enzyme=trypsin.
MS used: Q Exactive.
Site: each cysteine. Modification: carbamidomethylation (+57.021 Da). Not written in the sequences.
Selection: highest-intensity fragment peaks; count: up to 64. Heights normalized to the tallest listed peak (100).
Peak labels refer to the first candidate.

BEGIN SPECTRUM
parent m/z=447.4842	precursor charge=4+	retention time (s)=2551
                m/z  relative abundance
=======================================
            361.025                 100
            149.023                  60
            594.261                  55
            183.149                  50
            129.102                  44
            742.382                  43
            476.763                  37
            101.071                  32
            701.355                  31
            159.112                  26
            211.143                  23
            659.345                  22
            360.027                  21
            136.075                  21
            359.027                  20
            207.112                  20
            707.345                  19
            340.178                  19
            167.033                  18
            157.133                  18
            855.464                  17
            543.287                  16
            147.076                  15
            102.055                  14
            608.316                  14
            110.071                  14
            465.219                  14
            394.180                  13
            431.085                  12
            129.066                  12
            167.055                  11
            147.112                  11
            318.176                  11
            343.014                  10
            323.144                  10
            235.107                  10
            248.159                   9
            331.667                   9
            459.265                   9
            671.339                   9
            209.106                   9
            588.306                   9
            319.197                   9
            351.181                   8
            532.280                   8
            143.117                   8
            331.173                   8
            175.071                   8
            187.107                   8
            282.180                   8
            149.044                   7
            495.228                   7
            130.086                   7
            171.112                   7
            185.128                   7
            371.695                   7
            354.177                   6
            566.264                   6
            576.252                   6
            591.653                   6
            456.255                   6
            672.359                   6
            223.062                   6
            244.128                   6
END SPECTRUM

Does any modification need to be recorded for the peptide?
None.

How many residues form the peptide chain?
It contains 17 residues.

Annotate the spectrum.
[(147.112, "y1"), (248.159, "y2"), (319.197, "y3"), (456.255, "y4"), (543.287, "y5"), (671.339, "y6"), (742.382, "y7"), (371.695, "y7++"), (855.464, "y8"), (476.763, "y9++"), (318.176, "y9+++"), (323.144, "b3"), (394.180, "b4"), (465.219, "b5"), (594.261, "b6"), (707.345, "b7"), (354.177, "b7++"), (129.102, "y1-H2O"), (130.086, "y1-NH3"), (532.280, "y10-NH3++"), (576.252, "b6-H2O"), (566.264, "a6"), (282.180, "internal-PLA"), (101.071, "Q immonium"), (102.055, "E immonium"), (110.071, "H immonium")]

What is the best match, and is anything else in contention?
GQHAAEIQPLAQSHATK [confident, 99%]